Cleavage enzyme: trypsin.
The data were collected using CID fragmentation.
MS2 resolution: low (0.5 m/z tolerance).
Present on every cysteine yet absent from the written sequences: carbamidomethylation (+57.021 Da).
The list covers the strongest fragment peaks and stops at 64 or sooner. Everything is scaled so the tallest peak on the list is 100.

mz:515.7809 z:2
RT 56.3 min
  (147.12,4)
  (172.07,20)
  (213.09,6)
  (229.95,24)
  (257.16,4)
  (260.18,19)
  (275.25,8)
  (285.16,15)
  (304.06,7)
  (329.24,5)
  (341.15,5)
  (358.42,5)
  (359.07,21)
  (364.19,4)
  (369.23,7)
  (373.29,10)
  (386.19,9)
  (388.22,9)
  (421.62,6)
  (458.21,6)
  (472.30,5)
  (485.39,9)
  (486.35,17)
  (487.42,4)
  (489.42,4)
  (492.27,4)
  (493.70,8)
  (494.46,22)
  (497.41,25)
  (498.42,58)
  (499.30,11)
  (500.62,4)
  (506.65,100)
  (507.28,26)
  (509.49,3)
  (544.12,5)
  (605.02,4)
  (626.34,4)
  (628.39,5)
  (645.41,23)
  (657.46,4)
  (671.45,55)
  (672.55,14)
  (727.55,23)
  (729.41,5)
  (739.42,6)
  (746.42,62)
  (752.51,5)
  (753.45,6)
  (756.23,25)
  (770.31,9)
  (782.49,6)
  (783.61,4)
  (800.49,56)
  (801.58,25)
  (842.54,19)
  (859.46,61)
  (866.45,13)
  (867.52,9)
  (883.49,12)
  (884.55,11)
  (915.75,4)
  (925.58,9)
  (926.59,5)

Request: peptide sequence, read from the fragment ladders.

Precursor m/z = 515.7809, charge = 2+, neutral mass = 1029.547 Da.

Stepping through the y ions from the C-terminus, beginning from water plus a proton (19.018):
y1 147.12: +128.10 = K/Q
y2 275.25: +128.13 = K/Q
y3 388.22: +112.97 = L/I
y5 645.41: +257.19 = possibly A + W, or C(+57.02) + P, or E + K/Q, or R + T
y6 746.42: +101.01 = T
y7 859.46: +113.04 = L/I
How far from the last y ion to MH+? 171.09 = possibly G + N

Take a proton (1.007) as the start and read the b series from the N-terminus:
b? 172.07: +171.06 = possibly G + N
b? 285.16: +113.09 = L/I
b? 386.19: +101.03 = T

Combined: {171.06}LT{257.19}L(K/Q)(K/Q). These steps give only the mass of each gap. I and L are not distinguished.

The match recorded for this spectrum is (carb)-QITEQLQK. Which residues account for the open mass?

171.06: (carb)-Q, 171.064 by calculation
257.19: EQ, 257.101 by calculation
Calculated mass 1029.545 Da; observed 1029.547 Da.

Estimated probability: 0.85
Identified fragments: {"p-H2O++": 506.65, "y6": 746.42, "y7": 859.46, "y5": 645.41, "b1": 172.07, "y7-NH3": 842.54, "b2": 285.16, "b7-H2O": 866.45, "b3": 386.19, "y3": 388.22, "y2": 275.25, "b3-NH3": 369.23, "b6-NH3": 739.42, "y5-NH3": 628.39, "y6-NH3": 729.41, "y1": 147.12, "b5-NH3": 626.34}